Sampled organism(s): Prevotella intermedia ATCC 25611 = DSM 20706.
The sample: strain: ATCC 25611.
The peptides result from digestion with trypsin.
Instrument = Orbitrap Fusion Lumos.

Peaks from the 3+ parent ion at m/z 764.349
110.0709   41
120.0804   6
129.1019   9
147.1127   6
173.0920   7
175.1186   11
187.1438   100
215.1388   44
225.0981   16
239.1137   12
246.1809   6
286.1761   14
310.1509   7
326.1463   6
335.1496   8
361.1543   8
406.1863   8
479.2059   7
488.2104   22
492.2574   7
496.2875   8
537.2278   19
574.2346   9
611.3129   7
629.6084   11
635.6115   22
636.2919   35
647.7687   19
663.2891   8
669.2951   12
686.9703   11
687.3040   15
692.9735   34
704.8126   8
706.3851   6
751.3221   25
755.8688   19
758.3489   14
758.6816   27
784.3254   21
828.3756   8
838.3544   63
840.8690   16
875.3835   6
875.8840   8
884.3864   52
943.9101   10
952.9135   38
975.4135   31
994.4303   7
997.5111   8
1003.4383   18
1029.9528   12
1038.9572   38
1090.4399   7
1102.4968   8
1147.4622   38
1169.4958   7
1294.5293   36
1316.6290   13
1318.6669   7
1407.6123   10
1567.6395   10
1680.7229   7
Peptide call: TIATHSLC(cam)IFGDHSDVMAC(cam)R
How sure: 0.99
Theoretical neutral mass: 2290.0293 Da
Matched intensity: 87%
Bond coverage: 18 of 19
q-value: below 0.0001
Precursor neutral mass: 2290.025 Da
Order not shown by the fragments: T1-I2
Interpreted peaks:
110.07  imm H
120.08  imm F
173.09  int(AT)
175.12  y1
187.14  a2
215.14  b2
225.10  int(HS)
239.11  int(TH)
286.18  b3
310.15  int(ATH)
326.15  int(THS)
335.15  y2
361.15  int(SLC(cam))
406.19  y3
479.21  y8-H2O^2
488.21  y8^2
537.23  y4
574.23  y10^2
611.31  b6
636.29  y5
647.77  y11^2
669.30  y17^3
692.97  y18^3
706.39  b7-H2O
751.32  y6
758.35  parent-H2O^3
758.68  parent-NH3^3
784.33  y13^2
828.38  b15^2
838.35  y7
840.87  y14^2
875.38  y15-H2O^2
875.88  y15-H2O^2 13C
884.39  y15^2
943.91  y16-H2O^2
952.91  y16^2
975.41  y8
994.43  y17-H2O^2
997.51  b9
1003.44  y17^2
1029.95  y18-H2O^2
1038.96  y18^2
1090.44  y9
1147.46  y10
1294.53  y11
1316.63  b12
1407.61  y12
1567.64  y13
1680.72  y14